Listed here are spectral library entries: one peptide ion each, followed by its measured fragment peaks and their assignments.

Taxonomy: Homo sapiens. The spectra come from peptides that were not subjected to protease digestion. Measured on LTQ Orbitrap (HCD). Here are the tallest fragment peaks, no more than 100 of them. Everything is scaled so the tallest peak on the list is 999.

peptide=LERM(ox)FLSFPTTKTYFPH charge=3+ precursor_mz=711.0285
(110.071, 165) immonium H, (120.080, 804) immonium F,
(129.102, 220), (136.075, 73) immonium Y,
(156.076, 656) y1, (171.112, 86) int PT-CO,
(181.096, 60) int PT-H2O, (199.107, 81) int PT,
(207.112, 69), (207.123, 38),
(215.138, 42) a2, (230.149, 133) int TK,
(235.118, 432) y2-H2O, (243.132, 33) b2,
(253.128, 999) y2, (265.117, 42) int TY,
(282.144, 102) int PTT-H2O, (300.154, 35) int PTT,
(333.174, 120), (347.172, 35) b5^2,
(389.716, 209), (396.704, 43) y6^2,
(399.234, 53) b3, (400.196, 148) y3,
(412.185, 53) int TYF, (415.230, 34),
(428.249, 126) int PTTK, (433.232, 54),
(438.222, 91) b7-H2O^2, (447.228, 161) b7^2,
(497.757, 79), (502.743, 60),
(506.766, 75), (520.763, 34) b8^2,
(537.272, 78) y9-H2O^2, (540.281, 94) int KTYF,
(546.278, 607), (563.259, 104) y4,
(575.327, 80), (619.811, 86) b10^2,
(629.336, 34) b5-CH4SO, (641.327, 82),
(654.833, 34), (664.307, 293) y5,
(674.351, 48), (683.689, 78),
(684.022, 116), (689.692, 290) p-CH4SO^3,
(692.360, 70) int PTTKTY, (693.336, 149) b5,
(705.022, 99) p-H2O^3, (742.373, 55),
(742.426, 40) b6-CH4SO, (752.909, 37),
(753.898, 38), (762.357, 74),
(766.900, 38), (775.902, 82) b13-H2O^2,
(778.427, 35) a6, (780.367, 57),
(784.908, 68) b13^2, (785.406, 74) b13^2 13C,
(792.401, 190) y6, (806.421, 177) b6,
(811.440, 150), (821.417, 116),
(829.455, 216) b7-CH4SO, (834.441, 33),
(839.427, 457), (857.433, 78) b14-H2O^2,
(863.440, 36), (865.458, 43) a7,
(866.443, 74) b14^2, (875.441, 247) b7-H2O,
(893.451, 681) b7, (907.973, 45),
(909.417, 47), (926.477, 43),
(927.438, 37), (931.466, 35) b15-NH3^2,
(936.477, 79), (939.974, 61) b15^2,
(948.527, 264), (958.511, 44),
(959.503, 34), (976.522, 489) b8-CH4SO,
(986.495, 52), (994.497, 223) y8,
(1004.481, 44), (1012.525, 267) a8,
(1022.508, 59) b8-H2O, (1040.520, 828) b8,
(1073.536, 108) y9-H2O, (1091.548, 477) y9,
(1174.621, 53) b10-CH4SO, (1238.619, 87) b10,
(1275.672, 52) b11-CH4SO, (1325.645, 34) y11,
(1339.671, 69) b11, (1356.696, 34)
Chance of being right: 99%

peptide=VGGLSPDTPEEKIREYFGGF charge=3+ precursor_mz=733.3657
(110.071, 75), (120.080, 477) immonium F,
(126.054, 76), (129.102, 406) a2,
(131.070, 76), (133.085, 126),
(136.075, 258) immonium Y, (143.117, 252) int GL-CO,
(155.081, 90), (157.096, 318) b2,
(166.086, 297) y1, (169.096, 72),
(171.112, 226) int GL, (178.243, 202),
(184.072, 110), (185.091, 137) int SP,
(187.107, 91), (197.128, 72),
(199.107, 84) int TP, (200.138, 80),
(201.122, 87) int LS, (213.086, 171) int PD,
(214.118, 637) b3, (223.106, 154) y2,
(228.133, 196) int GGL, (240.133, 100),
(283.138, 95), (297.153, 135),
(299.169, 87), (299.206, 438) a4,
(314.134, 208) int PDT, (315.165, 219) int GGLS,
(327.199, 95) b4, (351.201, 88),
(356.143, 81) int PEE, (386.239, 108) a5,
(396.223, 73) b5-H2O, (401.166, 147) int SPDT,
(414.232, 80) b5, (416.171, 112),
(557.223, 138), (575.310, 73),
(606.196, 92), (636.180, 328),
(637.180, 731), (658.636, 74),
(660.721, 74), (669.645, 75),
(671.957, 72), (679.262, 110),
(685.280, 358), (687.298, 601),
(697.279, 229), (698.287, 244),
(708.170, 90), (713.894, 83),
(714.366, 122), (715.052, 95),
(716.353, 239), (717.809, 71),
(731.452, 99), (736.360, 307) y12^2,
(736.862, 339) y12^2 13C, (752.081, 102),
(753.366, 113), (761.650, 105),
(786.886, 433) y13^2, (787.389, 455) y13^2 13C,
(801.337, 78), (802.911, 76),
(817.407, 71), (823.621, 78),
(830.123, 96), (844.396, 94) y14^2,
(848.878, 72), (863.157, 97),
(875.399, 226) y7, (879.529, 96),
(884.417, 145) y15-NH3^2, (892.266, 79),
(892.923, 999) y15^2, (910.448, 107),
(921.983, 77), (927.436, 148) y16-H2O^2,
(936.438, 746) y16^2, (976.467, 89),
(988.489, 164) y8, (1003.956, 74),
(1021.489, 184) y18^2, (1040.998, 111) y19-H2O^2,
(1050.005, 603) y19^2, (1116.573, 166) y9,
(1167.619, 83), (1245.622, 151) y10,
(1358.662, 77), (1471.716, 682) y12,
(1572.764, 119) y13, (1639.033, 73),
(1784.844, 81) y15, (1785.848, 223)
Chance of being right: 99%

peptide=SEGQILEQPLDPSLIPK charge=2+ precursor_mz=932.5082
(110.071, 64), (120.080, 58),
(126.054, 52), (129.102, 170) y1-H2O,
(136.075, 69), (138.054, 128),
(147.112, 83) y1, (169.133, 52),
(171.076, 53), (178.244, 79),
(186.086, 214) int GQ, (186.123, 51),
(189.086, 192) a2, (199.070, 45) b2-H2O,
(199.180, 58) int IL-CO, (204.086, 56),
(211.143, 44) int PL, (217.081, 521) b2,
(226.154, 137) y2-H2O, (227.174, 49) int IL,
(243.132, 51) int LE, (244.164, 753) y2,
(274.102, 110) b3, (280.164, 115) int PSL-H2O,
(291.128, 281), (297.118, 82) int EGQ-H2O,
(298.175, 255) int PSL, (299.169, 180) int GQI,
(315.128, 122) int EGQ, (326.169, 266) int PLD,
(357.248, 122) y3, (365.181, 47),
(367.124, 54), (371.190, 97) int LEQ,
(374.165, 88) a4, (382.206, 50),
(383.191, 49), (383.263, 136),
(384.150, 112) b4-H2O, (395.190, 97),
(402.160, 494) b4, (410.202, 64),
(411.258, 397) int PSLI, (413.201, 73) int LDPS,
(436.218, 54), (437.201, 95),
(439.254, 51), (452.211, 47),
(454.228, 77) int QPLD, (470.222, 133),
(480.208, 106), (484.275, 78) int QILE,
(487.249, 166) a5, (497.234, 140) b5-H2O,
(498.218, 120) b5-NH3, (510.253, 62) int PLDPS,
(515.243, 326) b5, (526.285, 137),
(583.304, 48), (595.343, 53),
(600.333, 45) a6, (603.276, 45),
(605.327, 109), (610.318, 97) b6-H2O,
(623.338, 217) int PLDPSL, (626.274, 45),
(628.327, 118) b6, (644.288, 60),
(654.416, 999) y6, (696.355, 45),
(708.428, 51), (716.359, 106),
(734.372, 57), (736.420, 517),
(739.363, 81) b7-H2O, (740.345, 45) b7-NH3,
(757.370, 98) b7, (769.442, 105) y7,
(772.345, 47), (864.478, 122),
(867.414, 68) b8-H2O, (868.403, 46) b8-NH3,
(880.434, 84), (882.523, 47) y8,
(885.427, 100) b8, (961.542, 52),
(979.464, 45), (979.578, 889) y9,
(993.523, 208), (1089.617, 72) y10-H2O,
(1090.606, 226) y10-NH3, (1106.608, 114),
(1107.636, 138) y10, (1166.156, 47),
(1214.976, 47), (1218.670, 45) y11-H2O,
(1219.669, 54) y11-H2O 13C, (1236.677, 335) y11,
(1349.764, 507) y12, (1462.848, 125) y13
Chance of being right: 99%

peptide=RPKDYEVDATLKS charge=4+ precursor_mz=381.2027
(120.081, 59), (129.102, 999),
(136.075, 755) immonium Y, (183.112, 76),
(187.143, 75), (195.112, 64),
(197.128, 50), (201.123, 48),
(206.994, 94), (219.875, 53),
(234.144, 329) y2, (235.026, 415),
(242.185, 169), (246.806, 97),
(249.145, 56) b4^2, (249.168, 68),
(251.021, 63), (251.102, 172),
(253.036, 105), (254.160, 271) b2,
(265.117, 49), (267.961, 56),
(268.960, 119), (282.882, 47),
(286.969, 48), (291.088, 118),
(291.155, 268), (291.804, 157),
(293.112, 50), (298.822, 151),
(304.660, 56), (305.857, 353),
(306.812, 59), (307.810, 141),
(308.820, 111), (309.815, 329),
(314.817, 56), (316.678, 224),
(317.794, 116), (318.791, 439),
(319.799, 183), (325.822, 88),
(330.676, 112) b5^2, (334.807, 71),
(335.805, 726), (336.801, 944),
(337.809, 177), (340.091, 58),
(347.228, 188) y3, (352.796, 260),
(353.824, 56), (355.195, 64),
(358.212, 238), (358.412, 246),
(358.612, 132), (358.688, 131),
(358.811, 57), (362.792, 99),
(362.822, 66), (363.217, 200),
(363.418, 207), (363.620, 108),
(363.789, 142), (363.821, 85),
(370.807, 530), (372.194, 84),
(372.687, 59), (377.615, 199),
(377.815, 173), (378.016, 137),
(378.216, 54), (386.191, 47) b6-H2O^2,
(395.197, 146) b6^2, (398.839, 108),
(421.728, 78), (422.224, 61),
(430.733, 220), (436.249, 164),
(436.499, 141), (442.506, 77),
(442.757, 110), (444.731, 85) b7^2,
(448.275, 108) y4, (454.258, 76),
(460.502, 109), (460.753, 87),
(464.759, 160), (465.009, 138),
(497.282, 282) b4, (501.302, 53) y5-H2O,
(502.244, 92) b8^2, (563.292, 90),
(566.309, 67), (581.303, 169),
(604.323, 60), (608.313, 234),
(626.323, 49), (660.345, 88) b5,
(789.387, 179) b6, (904.415, 68)
Chance of being right: 99%

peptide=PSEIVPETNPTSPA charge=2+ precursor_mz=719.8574
(110.071, 29), (116.070, 147),
(120.080, 64), (129.102, 124),
(136.075, 112), (147.076, 20),
(157.097, 70) a2, (167.081, 33) b2-H2O,
(171.076, 20), (171.112, 32) int PT-CO,
(173.091, 27), (173.128, 26),
(181.096, 64) int PT-H2O, (185.091, 131) b2,
(186.087, 40), (187.107, 999) y2,
(199.107, 49) int PT, (201.122, 28),
(212.102, 23) int NP, (215.138, 34) int EI-CO,
(216.097, 34) int TN, (217.117, 50),
(217.132, 30), (227.102, 36) int PE,
(243.133, 23) int EI, (250.118, 29),
(256.128, 39) y3-H2O, (268.128, 91),
(274.139, 185) y3, (286.139, 68) a3,
(295.138, 23), (296.123, 129) b3-H2O,
(310.138, 20) int PET-H2O, (314.133, 330) b3,
(328.149, 37) int PET, (330.164, 32) int SEI,
(364.160, 20), (382.171, 27),
(396.187, 21), (399.222, 167) a4,
(400.182, 28) int NPTS, (409.207, 32) b4-H2O,
(413.201, 53), (424.182, 56),
(427.217, 538) b4, (429.234, 20) int SEIV,
(442.191, 175) int PETN, (472.238, 188) y5,
(498.293, 110) a5, (508.275, 58) b5-H2O,
(512.270, 36), (522.218, 21),
(526.285, 381) b5, (539.245, 34) int PETNP,
(541.260, 34), (561.805, 47),
(586.280, 30) y6, (605.253, 29),
(622.280, 90), (623.270, 22),
(627.352, 93), (640.289, 62) int PETNPT,
(664.289, 20), (674.274, 20),
(681.329, 28), (689.339, 21),
(691.300, 45), (692.286, 46),
(699.329, 21), (709.312, 176),
(710.385, 29), (710.856, 20),
(712.350, 27), (727.322, 167),
(732.854, 22), (733.356, 25),
(752.380, 32) b7, (806.369, 25),
(808.375, 28), (811.422, 26),
(814.385, 40), (826.386, 25),
(835.422, 31) b8-H2O, (853.428, 41) b8,
(857.412, 20), (868.398, 28),
(870.923, 23), (877.402, 29),
(878.480, 26), (895.409, 29) y9-H2O,
(905.437, 39), (913.423, 280) y9,
(949.460, 42) b9-H2O, (967.470, 129) b9,
(1009.579, 59), (1147.560, 20) b11-H2O,
(1156.642, 20), (1217.575, 25),
(1234.588, 36) b12-H2O, (1252.605, 47) b12
Chance of being right: 99%